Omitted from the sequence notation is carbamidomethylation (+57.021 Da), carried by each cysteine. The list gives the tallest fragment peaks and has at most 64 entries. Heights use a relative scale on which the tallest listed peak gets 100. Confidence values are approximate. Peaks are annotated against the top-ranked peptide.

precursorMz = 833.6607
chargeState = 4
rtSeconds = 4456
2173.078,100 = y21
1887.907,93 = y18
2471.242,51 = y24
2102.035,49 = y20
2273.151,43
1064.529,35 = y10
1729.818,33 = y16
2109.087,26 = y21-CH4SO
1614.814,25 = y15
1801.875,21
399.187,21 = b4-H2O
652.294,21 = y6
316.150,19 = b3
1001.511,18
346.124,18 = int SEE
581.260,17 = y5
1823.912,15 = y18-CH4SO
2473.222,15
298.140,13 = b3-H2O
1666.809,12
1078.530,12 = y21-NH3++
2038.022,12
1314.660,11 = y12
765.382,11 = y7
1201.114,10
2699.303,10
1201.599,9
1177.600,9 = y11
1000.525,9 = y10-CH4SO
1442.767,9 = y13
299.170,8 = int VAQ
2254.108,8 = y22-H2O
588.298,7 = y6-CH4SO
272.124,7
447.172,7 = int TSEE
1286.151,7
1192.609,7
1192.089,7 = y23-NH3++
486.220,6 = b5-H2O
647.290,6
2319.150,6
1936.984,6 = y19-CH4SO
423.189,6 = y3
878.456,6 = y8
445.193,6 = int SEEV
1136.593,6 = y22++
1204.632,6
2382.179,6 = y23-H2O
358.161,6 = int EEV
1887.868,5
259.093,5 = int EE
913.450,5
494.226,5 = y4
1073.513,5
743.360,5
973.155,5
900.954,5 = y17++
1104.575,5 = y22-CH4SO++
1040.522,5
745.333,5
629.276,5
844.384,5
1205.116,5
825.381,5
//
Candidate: DVTTSEEVAQVATISAN(deam)GDKHIGELIASAM(ox)EK (prob. 95%)
Calculated mass: 3330.6137 Da
Precursor error: -0.0 ppm
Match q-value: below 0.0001
Protein: Heat shock protein 60 (SMACR_02337, A0A8S8ZTK5)
Taxon: Sordaria macrospora
Measured neutral mass: 3330.614 Da
Residues the ladder does not order: D1-T3, T4-V8, A9-Q10, T13-I14, G18-D19, G23-E24, M30-K32

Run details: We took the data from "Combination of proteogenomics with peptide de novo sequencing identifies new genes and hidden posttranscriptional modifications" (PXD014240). The sample was taken from Sordaria macrospora. Experimental condition: strain: R19027 (wild type); genotype: wild type; genome: PRJNA391581; material: mycelium; time: 7 days; medium: BMM liquid medium; method: trypsin digestion, pH 8. Protein digestion was performed with trypsin.